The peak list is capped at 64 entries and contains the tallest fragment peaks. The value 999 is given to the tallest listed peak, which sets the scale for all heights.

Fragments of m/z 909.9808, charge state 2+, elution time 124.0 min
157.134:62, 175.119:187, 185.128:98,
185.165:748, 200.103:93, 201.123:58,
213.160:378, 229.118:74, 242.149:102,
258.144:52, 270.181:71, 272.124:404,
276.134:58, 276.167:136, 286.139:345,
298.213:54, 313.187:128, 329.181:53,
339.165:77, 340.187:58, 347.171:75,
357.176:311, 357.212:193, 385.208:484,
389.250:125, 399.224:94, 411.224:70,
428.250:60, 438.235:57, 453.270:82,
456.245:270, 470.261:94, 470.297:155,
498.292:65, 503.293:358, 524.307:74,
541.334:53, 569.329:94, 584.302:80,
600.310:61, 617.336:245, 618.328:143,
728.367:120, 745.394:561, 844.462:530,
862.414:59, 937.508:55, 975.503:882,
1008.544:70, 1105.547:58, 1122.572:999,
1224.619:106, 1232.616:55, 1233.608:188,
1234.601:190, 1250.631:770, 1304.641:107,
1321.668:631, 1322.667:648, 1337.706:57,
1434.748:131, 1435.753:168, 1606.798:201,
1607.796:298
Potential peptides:
- IVGDLAQFMVQNNLTR (very high)
PTMs: none
Molecular formula: C79H131N23O24S
Monoisotopic mass: 1817.9458 Da
Intensity explained: 87%
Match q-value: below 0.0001
Source protein: Pyruvate carboxylase (LOC127379184, A0A8C4HME9)
Stretches of unproven order: I1-V2
Matched peaks:
157.134:62 (int(LA-CO)), 175.119:187 (y1+), 185.128:98 (int(LA)),
185.165:748 (a2+), 200.103:93 (int(AQ)), 201.123:58 (int(DL-CO)),
213.160:378 (b2+), 229.118:74 (int(DL)), 242.149:102 (unassigned),
258.144:52 (unassigned), 270.181:71 (b3+), 272.124:404 (int(VGD)),
276.134:58 (int(QF)), 276.167:136 (y2+), 286.139:345 (int(GDL)),
298.213:54 (unassigned), 313.187:128 (int(LAQ)), 329.181:53 (int(NLT)),
339.165:77 (unassigned), 340.187:58 (unassigned), 347.171:75 (int(AQF)),
357.176:311 (int(GDLA)), 357.212:193 (a4+), 385.208:484 (b4+),
389.250:125 (y3+), 399.224:94 (unassigned), 411.224:70 (unassigned),
428.250:60 (unassigned), 438.235:57 (unassigned), 453.270:82 (unassigned),
456.245:270 (unassigned), 470.261:94 (unassigned), 470.297:155 (a5+),
498.292:65 (b5+), 503.293:358 (y4+), 524.307:74 (unassigned),
541.334:53 (a6+), 569.329:94 (b6+), 584.302:80 (unassigned),
600.310:61 (y5-NH3+), 617.336:245 (y5+), 618.328:143 (unassigned),
728.367:120 (y6-NH3+), 745.394:561 (y6+), 844.462:530 (b8+),
862.414:59 (unassigned), 937.508:55 (unassigned), 975.503:882 (b9+),
1008.544:70 (unassigned), 1105.547:58 (y9-NH3+), 1122.572:999 (y9+),
1224.619:106 (unassigned), 1232.616:55 (y10-H2O+), 1233.608:188 (y10-NH3+),
1234.601:190 (y10-NH3+ M+1), 1250.631:770 (y10+), 1304.641:107 (y11-NH3+),
1321.668:631 (y11+), 1322.667:648 (y11+ M+1), 1337.706:57 (unassigned),
1434.748:131 (y12+), 1435.753:168 (y12+ M+1), 1606.798:201 (y14+),
1607.796:298 (y14+ M+1)

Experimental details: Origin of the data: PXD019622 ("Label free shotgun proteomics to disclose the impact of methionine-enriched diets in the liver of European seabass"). Species of origin: Dicentrarchus labrax. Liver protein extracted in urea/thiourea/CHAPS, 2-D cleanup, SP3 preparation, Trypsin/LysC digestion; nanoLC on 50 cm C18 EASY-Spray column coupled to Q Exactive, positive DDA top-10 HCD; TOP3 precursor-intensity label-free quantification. The protease used was trypsin. Instrument | Q Exactive.